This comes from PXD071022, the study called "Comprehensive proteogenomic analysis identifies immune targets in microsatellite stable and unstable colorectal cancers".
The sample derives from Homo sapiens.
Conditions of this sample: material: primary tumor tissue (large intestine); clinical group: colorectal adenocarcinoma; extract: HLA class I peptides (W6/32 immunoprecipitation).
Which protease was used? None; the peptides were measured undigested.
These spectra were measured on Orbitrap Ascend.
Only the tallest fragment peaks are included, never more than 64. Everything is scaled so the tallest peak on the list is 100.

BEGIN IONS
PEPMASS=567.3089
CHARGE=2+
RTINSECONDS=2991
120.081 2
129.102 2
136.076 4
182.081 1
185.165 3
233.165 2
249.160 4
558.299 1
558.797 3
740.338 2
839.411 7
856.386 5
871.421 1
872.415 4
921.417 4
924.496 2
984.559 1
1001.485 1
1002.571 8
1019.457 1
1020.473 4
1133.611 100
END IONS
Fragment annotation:
- precursor-H2O++, 558.299
- precursor-NH3++, 558.797
- b9+, 984.559
- precursor+, 1133.611
Suggested sequence: REIGSALTRM (60%) or none of these (40%)